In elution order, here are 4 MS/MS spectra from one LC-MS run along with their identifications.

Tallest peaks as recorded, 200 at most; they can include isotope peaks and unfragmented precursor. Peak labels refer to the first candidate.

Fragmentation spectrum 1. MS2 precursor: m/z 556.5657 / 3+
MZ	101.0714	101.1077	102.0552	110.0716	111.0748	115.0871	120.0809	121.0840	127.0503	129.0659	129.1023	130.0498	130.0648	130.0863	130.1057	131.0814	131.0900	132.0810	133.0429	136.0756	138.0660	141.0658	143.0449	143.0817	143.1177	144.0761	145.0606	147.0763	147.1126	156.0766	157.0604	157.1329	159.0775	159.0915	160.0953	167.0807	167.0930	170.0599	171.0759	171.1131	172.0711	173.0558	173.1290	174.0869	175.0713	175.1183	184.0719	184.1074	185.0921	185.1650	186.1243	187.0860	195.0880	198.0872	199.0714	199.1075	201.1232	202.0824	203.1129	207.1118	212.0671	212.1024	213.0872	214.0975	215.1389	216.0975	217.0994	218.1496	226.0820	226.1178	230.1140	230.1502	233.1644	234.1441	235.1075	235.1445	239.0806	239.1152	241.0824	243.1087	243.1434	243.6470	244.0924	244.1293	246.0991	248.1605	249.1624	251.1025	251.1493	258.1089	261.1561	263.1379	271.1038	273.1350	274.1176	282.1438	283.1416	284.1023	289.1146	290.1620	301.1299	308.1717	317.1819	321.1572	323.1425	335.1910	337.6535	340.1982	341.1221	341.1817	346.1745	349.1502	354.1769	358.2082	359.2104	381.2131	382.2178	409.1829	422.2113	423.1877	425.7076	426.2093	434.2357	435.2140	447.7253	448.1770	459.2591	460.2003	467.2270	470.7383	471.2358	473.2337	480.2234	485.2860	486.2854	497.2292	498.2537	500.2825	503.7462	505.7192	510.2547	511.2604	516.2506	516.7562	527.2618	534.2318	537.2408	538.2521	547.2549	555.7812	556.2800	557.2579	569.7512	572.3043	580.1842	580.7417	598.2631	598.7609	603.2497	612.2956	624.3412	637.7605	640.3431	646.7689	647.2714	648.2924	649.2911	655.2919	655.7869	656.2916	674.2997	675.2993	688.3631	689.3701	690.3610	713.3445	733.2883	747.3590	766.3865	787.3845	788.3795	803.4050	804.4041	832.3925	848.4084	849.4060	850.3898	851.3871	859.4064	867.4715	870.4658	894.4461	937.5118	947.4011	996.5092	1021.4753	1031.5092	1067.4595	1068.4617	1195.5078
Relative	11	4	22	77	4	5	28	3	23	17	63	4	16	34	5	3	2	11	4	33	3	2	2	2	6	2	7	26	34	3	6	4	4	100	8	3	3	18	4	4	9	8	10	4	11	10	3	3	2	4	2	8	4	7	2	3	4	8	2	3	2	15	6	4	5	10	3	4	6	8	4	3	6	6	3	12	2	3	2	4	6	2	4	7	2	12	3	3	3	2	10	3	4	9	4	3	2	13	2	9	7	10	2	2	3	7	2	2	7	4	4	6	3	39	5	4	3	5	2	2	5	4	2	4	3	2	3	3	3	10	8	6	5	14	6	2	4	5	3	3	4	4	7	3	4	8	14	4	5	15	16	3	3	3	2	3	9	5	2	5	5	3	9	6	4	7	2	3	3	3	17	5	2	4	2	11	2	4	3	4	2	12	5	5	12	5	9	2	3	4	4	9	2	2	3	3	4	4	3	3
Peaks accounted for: [(147.1126, "y1 +K"), (248.1605, "y2 +T"), (335.1910, "y3 +S"), (498.2537, "y4 +Y"), (612.2956, "y5 +N"), (713.3445, "y6 +T"), (850.3898, "y7 +H"), (425.7076, "y7++"), (505.7192, "y8++ +C[Carbamidomethyl]"), (1067.4595, "y9 +G"), (534.2318, "y9++"), (569.7512, "y10++ +A"), (1195.5078, "y11 +G"), (598.2631, "y11++"), (655.2919, "y12++ +N"), (173.0558, "b2 +GD"), (129.1023, "y1-H2O"), (130.0863, "y1-NH3"), (230.1502, "y2-H2O"), (317.1819, "y3-H2O"), (159.0915, "y3-H2O++"), (832.3925, "y7-H2O"), (646.7689, "y12-NH3++"), (341.1221, "b3-H2O"), (145.0606, "a2"), (243.1087, "internal NGA"), (101.1077, "Imm-K"), (110.0716, "Imm-H"), (133.0429, "Imm-C(cam)"), (136.0756, "Imm-Y"), (111.0748, "Imm-H isotope"), (131.0900, "y1-NH3 isotope"), (249.1624, "y2 isotope"), (426.2093, "y7++ isotope"), (598.7609, "y11++ isotope"), (647.2714, "y12-NH3++ isotope"), (851.3871, "y7 isotope"), (1068.4617, "y9 isotope")]
Putative IDs:
- GDWNGAGC[Carbamidomethyl]HTNYSTK [99%]
Mods: carbamidomethylation on C8
Mass error: -2.5 ppm
Matched intensity: 35%
Bonds covered: 13 of 14
Neutral mass: 1666.675 Da
Stretches of unproven order: G1-D2

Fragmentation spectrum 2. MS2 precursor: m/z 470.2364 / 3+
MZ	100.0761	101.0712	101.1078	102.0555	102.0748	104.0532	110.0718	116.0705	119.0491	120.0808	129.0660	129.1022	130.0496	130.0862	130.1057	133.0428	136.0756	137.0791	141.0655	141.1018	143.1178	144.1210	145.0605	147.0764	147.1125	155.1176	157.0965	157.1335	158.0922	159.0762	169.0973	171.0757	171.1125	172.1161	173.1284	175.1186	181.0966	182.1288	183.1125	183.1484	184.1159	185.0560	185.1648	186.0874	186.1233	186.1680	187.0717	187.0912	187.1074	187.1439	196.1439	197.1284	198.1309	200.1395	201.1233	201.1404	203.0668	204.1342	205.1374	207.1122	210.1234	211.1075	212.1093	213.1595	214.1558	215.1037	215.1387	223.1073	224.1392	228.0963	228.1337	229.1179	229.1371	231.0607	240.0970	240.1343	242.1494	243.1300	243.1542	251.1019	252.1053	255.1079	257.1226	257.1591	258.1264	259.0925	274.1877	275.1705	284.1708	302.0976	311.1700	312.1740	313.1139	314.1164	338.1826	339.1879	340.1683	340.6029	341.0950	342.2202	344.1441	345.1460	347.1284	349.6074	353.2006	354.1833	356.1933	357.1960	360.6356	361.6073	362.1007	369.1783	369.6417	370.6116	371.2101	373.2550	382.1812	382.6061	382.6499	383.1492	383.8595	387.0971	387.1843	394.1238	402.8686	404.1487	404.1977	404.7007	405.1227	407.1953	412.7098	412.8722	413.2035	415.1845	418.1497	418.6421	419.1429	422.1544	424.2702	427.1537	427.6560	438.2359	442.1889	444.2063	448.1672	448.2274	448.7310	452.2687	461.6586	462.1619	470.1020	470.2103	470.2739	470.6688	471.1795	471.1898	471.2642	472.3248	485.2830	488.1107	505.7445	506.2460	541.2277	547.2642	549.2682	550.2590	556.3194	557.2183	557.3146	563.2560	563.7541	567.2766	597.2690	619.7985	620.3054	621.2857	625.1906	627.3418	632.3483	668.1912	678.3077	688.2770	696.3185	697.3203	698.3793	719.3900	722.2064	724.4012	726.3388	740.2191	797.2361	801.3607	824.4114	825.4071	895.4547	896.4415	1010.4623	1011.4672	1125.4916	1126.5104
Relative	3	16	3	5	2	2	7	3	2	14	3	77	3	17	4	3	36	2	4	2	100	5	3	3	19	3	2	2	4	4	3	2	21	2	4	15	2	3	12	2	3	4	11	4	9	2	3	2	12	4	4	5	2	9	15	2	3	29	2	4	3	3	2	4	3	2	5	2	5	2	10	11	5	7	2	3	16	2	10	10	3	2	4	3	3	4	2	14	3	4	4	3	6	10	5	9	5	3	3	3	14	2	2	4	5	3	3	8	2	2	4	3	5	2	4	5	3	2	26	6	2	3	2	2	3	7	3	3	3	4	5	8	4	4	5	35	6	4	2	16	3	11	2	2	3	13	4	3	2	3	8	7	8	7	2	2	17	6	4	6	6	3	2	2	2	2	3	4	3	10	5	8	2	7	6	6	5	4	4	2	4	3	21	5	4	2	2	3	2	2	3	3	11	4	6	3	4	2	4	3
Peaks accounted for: [(147.1125, "y1 +K"), (204.1342, "y2 +G"), (275.1705, "y3 +A"), (438.2359, "y4 +Y"), (567.2766, "y5 +E"), (696.3185, "y6 +E"), (824.4114, "y7 +K"), (412.7098, "y7++"), (895.4547, "y8 +A"), (448.2274, "y8++"), (505.7445, "y9++ +D"), (1125.4916, "y10 +D"), (563.2560, "y10++"), (619.7985, "y11++ +L"), (171.1125, "b2 +AV"), (357.1960, "b7++"), (129.1022, "y1-H2O"), (130.0862, "y1-NH3"), (186.1233, "y2-H2O"), (187.1074, "y2-NH3"), (257.1591, "y3-H2O"), (211.1075, "y4-NH3++"), (549.2682, "y5-H2O"), (678.3077, "y6-H2O"), (404.1977, "y7-NH3++"), (143.1178, "a2"), (302.0976, "internal DDA"), (344.1441, "internal LDD"), (369.1783, "internal KEE-H2O"), (387.1843, "internal KEE"), (415.1845, "internal LDDA"), (422.1544, "internal EEY"), (444.2063, "internal DAKE"), (101.1078, "Imm-K"), (102.0555, "Imm-E"), (136.0756, "Imm-Y"), (130.1057, "y1-H2O isotope"), (137.0791, "Imm-Y isotope"), (144.1210, "a2 isotope"), (172.1161, "b2 isotope"), (205.1374, "y2 isotope"), (345.1460, "internal LDD isotope"), (404.7007, "y7-NH3++ isotope"), (448.7310, "y8++ isotope"), (506.2460, "y9++ isotope"), (563.7541, "y10++ isotope"), (620.3054, "y11++ isotope"), (697.3203, "y6 isotope")]
Putative IDs:
- AVLDDAKEEYAGK [99%]
Mods: none
Mass error: -0.6 ppm
Matched intensity: 43%
Bonds covered: 11 of 12
Neutral mass: 1407.687 Da
Stretches of unproven order: A1-V2

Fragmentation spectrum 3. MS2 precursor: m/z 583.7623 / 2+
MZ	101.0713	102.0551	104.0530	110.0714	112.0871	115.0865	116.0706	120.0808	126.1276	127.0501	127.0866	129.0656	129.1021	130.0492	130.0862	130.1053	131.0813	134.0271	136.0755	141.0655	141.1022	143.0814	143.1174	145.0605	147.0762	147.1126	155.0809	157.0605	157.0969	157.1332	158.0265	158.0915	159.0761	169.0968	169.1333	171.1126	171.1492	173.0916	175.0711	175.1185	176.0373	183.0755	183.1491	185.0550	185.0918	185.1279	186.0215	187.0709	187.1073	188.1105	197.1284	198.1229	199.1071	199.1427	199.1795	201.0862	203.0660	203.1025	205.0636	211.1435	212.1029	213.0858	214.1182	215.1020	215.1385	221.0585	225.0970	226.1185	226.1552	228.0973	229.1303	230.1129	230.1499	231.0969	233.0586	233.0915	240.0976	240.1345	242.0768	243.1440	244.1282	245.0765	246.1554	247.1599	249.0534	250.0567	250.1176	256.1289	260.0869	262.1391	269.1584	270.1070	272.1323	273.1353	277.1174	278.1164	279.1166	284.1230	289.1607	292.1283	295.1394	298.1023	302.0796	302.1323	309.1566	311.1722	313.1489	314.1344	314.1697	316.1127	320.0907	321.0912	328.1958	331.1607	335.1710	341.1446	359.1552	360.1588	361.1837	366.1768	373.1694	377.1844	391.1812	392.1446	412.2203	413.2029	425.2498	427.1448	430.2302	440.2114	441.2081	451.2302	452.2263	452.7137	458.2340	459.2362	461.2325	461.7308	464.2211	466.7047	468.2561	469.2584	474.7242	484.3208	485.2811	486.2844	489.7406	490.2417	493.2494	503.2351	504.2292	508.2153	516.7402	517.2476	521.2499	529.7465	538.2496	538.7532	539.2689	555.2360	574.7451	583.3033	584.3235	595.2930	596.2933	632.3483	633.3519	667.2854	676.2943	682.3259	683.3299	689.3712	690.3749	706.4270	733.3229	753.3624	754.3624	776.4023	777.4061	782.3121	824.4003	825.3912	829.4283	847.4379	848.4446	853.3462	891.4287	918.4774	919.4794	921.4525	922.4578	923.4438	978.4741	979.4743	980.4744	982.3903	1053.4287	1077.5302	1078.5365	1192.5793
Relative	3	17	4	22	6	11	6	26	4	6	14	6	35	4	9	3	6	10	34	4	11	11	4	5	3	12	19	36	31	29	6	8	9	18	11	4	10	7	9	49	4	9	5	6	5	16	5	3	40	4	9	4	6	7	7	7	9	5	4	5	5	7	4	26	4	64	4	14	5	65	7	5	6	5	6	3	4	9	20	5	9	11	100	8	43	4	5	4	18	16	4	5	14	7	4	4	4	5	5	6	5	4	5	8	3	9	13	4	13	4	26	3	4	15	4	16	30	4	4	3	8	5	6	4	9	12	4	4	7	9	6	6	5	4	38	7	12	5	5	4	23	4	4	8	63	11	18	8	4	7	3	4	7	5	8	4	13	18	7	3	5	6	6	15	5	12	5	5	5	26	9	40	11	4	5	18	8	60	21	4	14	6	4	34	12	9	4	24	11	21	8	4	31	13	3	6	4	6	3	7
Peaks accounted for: [(147.1126, "y1 +K"), (262.1391, "y2 +D"), (391.1812, "y3 +E"), (538.2496, "y4 +F"), (667.2854, "y5 +E"), (782.3121, "y6 +D"), (982.3903, "y8 +EA"), (1053.4287, "y9 +A"), (185.1279, "b2 +LA"), (314.1697, "b3 +E"), (129.1021, "y1-H2O"), (130.0862, "y1-NH3"), (244.1282, "y2-H2O"), (373.1694, "y3-H2O"), (157.1332, "a2"), (102.0551, "Imm-E"), (120.0808, "Imm-F"), (130.1053, "y1-H2O isotope")]
Putative IDs:
- LAEADEFEDK [85%]
Mods: none
Mass error: -3.3 ppm
Matched intensity: 10%
Bonds covered: 9 of 9
Neutral mass: 1165.510 Da
Stretches of unproven order: none

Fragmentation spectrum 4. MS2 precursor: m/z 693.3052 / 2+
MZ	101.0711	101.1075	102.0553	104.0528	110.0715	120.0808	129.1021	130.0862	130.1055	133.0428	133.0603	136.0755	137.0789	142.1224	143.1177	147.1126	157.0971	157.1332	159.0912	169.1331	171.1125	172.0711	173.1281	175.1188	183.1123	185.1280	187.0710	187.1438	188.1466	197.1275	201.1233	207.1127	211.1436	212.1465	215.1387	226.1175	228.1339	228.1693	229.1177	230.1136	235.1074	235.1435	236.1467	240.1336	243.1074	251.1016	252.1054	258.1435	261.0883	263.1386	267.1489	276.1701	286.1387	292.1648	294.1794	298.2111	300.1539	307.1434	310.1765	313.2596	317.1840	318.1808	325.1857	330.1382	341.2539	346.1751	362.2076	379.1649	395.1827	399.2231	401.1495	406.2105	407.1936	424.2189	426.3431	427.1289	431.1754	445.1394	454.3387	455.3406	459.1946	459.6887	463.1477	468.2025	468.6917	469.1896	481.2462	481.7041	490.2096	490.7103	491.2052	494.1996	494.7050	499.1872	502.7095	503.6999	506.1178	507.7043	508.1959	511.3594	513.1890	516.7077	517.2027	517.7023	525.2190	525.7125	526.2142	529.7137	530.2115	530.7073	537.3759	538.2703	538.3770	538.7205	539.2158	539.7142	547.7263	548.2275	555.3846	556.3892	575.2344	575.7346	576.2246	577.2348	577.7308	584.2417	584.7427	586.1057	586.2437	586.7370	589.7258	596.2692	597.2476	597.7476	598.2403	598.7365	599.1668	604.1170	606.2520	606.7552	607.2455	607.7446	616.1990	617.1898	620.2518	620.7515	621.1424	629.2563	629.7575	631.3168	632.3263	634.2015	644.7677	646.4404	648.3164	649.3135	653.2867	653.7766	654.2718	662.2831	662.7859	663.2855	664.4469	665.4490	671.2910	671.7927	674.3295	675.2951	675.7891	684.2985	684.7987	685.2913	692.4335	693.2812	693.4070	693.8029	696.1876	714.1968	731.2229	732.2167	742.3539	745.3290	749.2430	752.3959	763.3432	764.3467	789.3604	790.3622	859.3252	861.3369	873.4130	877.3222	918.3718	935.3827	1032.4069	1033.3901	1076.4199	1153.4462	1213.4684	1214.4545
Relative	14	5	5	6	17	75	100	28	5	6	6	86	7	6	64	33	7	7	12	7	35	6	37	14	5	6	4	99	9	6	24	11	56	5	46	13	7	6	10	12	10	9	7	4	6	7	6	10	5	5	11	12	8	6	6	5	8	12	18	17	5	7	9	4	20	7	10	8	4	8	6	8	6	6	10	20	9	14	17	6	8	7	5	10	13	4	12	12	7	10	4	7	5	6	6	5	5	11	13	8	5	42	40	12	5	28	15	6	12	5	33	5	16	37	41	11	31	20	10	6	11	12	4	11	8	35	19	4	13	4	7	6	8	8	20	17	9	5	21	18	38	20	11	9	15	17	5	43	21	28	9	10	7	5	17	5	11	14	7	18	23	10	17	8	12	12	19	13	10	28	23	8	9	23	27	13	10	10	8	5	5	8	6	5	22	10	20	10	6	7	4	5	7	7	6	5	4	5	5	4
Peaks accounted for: [(147.1126, "y1 +K"), (310.1765, "y2 +Y"), (424.2189, "y3 +N"), (481.2462, "y4 +G"), (596.2692, "y5 +D"), (749.2430, "y6 +D[Cation:Ca]"), (586.2437, "y9++ +FFK"), (215.1387, "b2 +TI"), (362.2076, "b3 +F"), (481.7041, "b8++"), (1076.4199, "b9 +N"), (538.7205, "b9++"), (620.2518, "b10++ +Y"), (129.1021, "y1-H2O"), (130.0862, "y1-NH3"), (292.1648, "y2-H2O"), (406.2105, "y3-H2O"), (407.1936, "y3-NH3"), (731.2229, "y6-H2O"), (732.2167, "y6-NH3"), (859.3252, "y7-H2O"), (503.6999, "y8-H2O++"), (1153.4462, "y9-H2O"), (577.2348, "y9-H2O++"), (197.1275, "b2-H2O"), (529.7137, "b9-H2O++"), (530.2115, "b9-NH3++"), (187.1438, "a2"), (684.2985, "precursor-H2O++"), (101.1075, "Imm-K"), (120.0808, "Imm-F"), (136.0755, "Imm-Y"), (130.1055, "y1-H2O isotope"), (137.0789, "Imm-Y isotope"), (188.1466, "a2 isotope"), (620.7515, "b10++ isotope"), (684.7987, "precursor-H2O++ isotope")]
Putative IDs:
- TIFFKDDGNYK and a calcium ion in place of two protons (+37.947 Da), position not fixed by the fragments [90%]
Source protein: Green fluorescent protein (GFP, P42212)
Protein's organism: Aequorea victoria
Neutral mass: 1384.596 Da

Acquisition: Sample: Arabidopsis thaliana. Sample details: genotype: FER-GFP transgenic; treatment: FER-GFP pull-down. Protease for the digest: trypsin. Instrument = Q Exactive Plus; fragmentation = HCD.